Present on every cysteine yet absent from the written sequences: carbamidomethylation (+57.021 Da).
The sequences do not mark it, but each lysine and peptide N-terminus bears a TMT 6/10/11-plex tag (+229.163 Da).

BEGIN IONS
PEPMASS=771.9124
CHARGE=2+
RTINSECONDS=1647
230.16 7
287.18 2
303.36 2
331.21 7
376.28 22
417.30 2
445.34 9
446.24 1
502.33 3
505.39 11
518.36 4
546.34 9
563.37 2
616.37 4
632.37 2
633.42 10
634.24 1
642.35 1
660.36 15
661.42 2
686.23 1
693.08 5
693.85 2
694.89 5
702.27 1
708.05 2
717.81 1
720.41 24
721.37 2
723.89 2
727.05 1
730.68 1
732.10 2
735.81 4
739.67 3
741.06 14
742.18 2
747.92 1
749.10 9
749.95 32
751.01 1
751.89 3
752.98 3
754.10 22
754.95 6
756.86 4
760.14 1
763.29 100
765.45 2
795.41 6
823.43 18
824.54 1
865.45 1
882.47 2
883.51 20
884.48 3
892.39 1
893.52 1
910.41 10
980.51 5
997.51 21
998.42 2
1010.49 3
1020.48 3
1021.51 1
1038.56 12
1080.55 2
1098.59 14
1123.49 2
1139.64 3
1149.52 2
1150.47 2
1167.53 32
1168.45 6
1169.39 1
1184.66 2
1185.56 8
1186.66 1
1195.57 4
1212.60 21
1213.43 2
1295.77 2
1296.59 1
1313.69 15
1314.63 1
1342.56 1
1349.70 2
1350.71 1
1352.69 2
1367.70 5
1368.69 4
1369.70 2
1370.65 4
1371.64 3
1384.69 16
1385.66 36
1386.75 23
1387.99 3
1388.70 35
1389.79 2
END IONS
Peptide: TNTNYSQEK
Certainty: secure
Modified residues: only the fixed ones
Elemental formula: C60[13C]8H109N15[15N]2O23
Calculated monoisotopic mass: 1541.8091 Da
Protein: RNA polymerase II elongation factor ELL (ELL, P55199)
Organism: Homo sapiens
Precursor neutral mass: 1541.810 Da
Interpreted peaks: 376.28 -> y1; 505.39 -> y2; 633.42 -> y3; 720.41 -> y4; 883.51 -> y5; 997.51 -> y6; 1098.59 -> y7; 1212.60 -> y8; 331.21 -> b1; 445.34 -> b2; 546.34 -> b3; 660.36 -> b4; 823.43 -> b5; 910.41 -> b6; 1038.56 -> b7; 1167.53 -> b8; 616.37 -> y3-NH3; 980.51 -> y6-NH3; 1080.55 -> y7-H2O; 1195.57 -> y8-NH3; 1020.48 -> b7-H2O; 303.36 -> a1; 417.30 -> a2; 518.36 -> a3; 795.41 -> a5; 1010.49 -> a7; 1139.64 -> a8; 763.29 -> p-H2O++; 446.24 -> b2 isotope; 634.24 -> y3 isotope; 661.42 -> b4 isotope; 721.37 -> y4 isotope; 824.54 -> b5 isotope; 884.48 -> y5 isotope; 998.42 -> y6 isotope; 1168.45 -> b8 isotope; 1213.43 -> y8 isotope

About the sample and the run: The sample was prepared from Homo sapiens. Sample conditions: fraction: 17. The sample was digested using trypsin. Which instrument and fragmentation? Orbitrap Fusion Lumos and CID. The fragment scans are low resolution (about ±0.5 m/z).